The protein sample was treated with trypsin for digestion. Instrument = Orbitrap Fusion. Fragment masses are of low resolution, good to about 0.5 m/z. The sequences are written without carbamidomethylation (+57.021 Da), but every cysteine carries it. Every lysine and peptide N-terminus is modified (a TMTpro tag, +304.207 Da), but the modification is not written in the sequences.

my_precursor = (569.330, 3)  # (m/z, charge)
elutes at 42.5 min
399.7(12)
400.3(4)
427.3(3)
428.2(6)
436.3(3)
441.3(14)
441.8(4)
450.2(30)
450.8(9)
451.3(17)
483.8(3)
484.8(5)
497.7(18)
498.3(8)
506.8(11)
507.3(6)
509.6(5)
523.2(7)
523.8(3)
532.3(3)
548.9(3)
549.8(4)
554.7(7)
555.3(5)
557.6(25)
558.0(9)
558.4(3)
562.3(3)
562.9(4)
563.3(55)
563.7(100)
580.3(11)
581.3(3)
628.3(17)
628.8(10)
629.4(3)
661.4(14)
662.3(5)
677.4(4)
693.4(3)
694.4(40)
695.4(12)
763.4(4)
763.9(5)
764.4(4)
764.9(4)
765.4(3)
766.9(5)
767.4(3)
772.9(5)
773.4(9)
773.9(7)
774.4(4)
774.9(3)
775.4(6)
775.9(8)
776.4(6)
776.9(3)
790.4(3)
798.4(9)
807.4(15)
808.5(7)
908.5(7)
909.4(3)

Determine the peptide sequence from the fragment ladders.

Neutral precursor mass: 1704.968 Da, from m/z 569.330 at charge 3+.

y series, read from the C-terminus, beginning at water plus a proton (19.018):
y1 451.3: +432.3 = K(+304.21)
y2 580.3: +129.0 = E
y3 694.4: +114.1 = N
y4 807.4: +113.0 = L/I
y5 908.5: +101.1 = T
From the last y ion to the intact peptide (MH+): 797.5 = a stretch that the mass alone does not identify

b series | from N-terminus | start H+ (1.007):
b2 532.3: +531.3 = a mass that would fit A + R, or L/I + N, or Q + V, after taking off the terminal +304.21
b3 661.4: +129.1 = E
b4 798.4: +137.0 = H

What the steps support is [gap 531.3]EHTLNEK; they leave the rest open. L stands for leucine or isoleucine, which have the same mass.

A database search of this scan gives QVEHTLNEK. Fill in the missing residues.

- (+304.21)-QV: calculated 531.334, observed 531.3
The whole peptide comes to 1704.966 Da, against 1704.968 measured.

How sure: very strong
Peak annotations: y1+ = 451.3; y2+ = 580.3; y3+ = 694.4; y4+ = 807.4; y5+ = 908.5; y6++ = 523.2; b2+ = 532.3; b3+ = 661.4; b4+ = 798.4; b4++ = 399.7; b5++ = 450.2; b6++ = 506.8; y2-H2O+ = 562.3; b5-H2O++ = 441.3; b6-H2O++ = 497.7; b8++ or y8-H2O++ = 628.3; y2+ 13C = 581.3; b3+ 13C = 662.3; y3+ 13C = 695.4; y4+ 13C = 808.5; y5+ 13C = 909.4